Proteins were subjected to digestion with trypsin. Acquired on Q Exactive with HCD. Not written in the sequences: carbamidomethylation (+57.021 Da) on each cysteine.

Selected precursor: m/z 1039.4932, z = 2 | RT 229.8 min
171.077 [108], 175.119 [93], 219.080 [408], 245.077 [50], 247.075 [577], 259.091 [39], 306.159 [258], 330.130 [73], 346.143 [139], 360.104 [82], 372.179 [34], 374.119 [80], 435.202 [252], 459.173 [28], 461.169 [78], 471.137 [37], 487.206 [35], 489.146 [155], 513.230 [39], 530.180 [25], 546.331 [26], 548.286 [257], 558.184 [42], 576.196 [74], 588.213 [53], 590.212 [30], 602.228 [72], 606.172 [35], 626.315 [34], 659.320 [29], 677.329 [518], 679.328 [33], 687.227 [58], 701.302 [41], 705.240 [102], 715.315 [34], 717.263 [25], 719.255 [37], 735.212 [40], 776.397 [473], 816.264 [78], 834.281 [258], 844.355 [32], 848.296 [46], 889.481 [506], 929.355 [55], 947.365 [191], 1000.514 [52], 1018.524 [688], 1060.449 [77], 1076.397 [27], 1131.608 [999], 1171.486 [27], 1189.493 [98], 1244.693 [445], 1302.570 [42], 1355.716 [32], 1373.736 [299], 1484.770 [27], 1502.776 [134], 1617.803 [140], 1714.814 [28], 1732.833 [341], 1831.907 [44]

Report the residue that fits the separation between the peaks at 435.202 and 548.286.
The distance between the peaks is 113.084, which fits the residue mass of leucine or isoleucine (L/I), 113.084.

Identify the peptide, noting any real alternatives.
DMVDDEEILELVELEMR (prob. 99%)

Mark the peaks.
  175.119 y1
  219.080 a2
  245.077 int(DE)
  247.075 b2
  259.091 int(EE)
  306.159 y2
  330.130 int(VDD)
  346.143 b3
  360.104 int(DDE)
  372.179 int(EEI)
  374.119 int(DEE)
  435.202 y3
  459.173 int(VDDE)
  461.169 b4
  487.206 int(DEEI)
  489.146 int(DDEE)
  548.286 y4
  558.184 b5-H2O
  576.196 b5
  659.320 y5-H2O
  677.329 y5
  687.227 b6-H2O
  705.240 b6
  776.397 y6
  816.264 b7-H2O
  834.281 b7
  889.481 y7
  929.355 b8-H2O
  947.365 b8
  1000.514 y8-H2O
  1018.524 y8
  1060.449 b9
  1131.608 y9
  1171.486 b10-H2O
  1189.493 b10
  1244.693 y10
  1302.570 b11
  1355.716 y11-H2O
  1373.736 y11
  1484.770 y12-H2O
  1502.776 y12
  1617.803 y13
  1714.814 y14-H2O
  1732.833 y14
  1831.907 y15

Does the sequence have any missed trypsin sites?
None.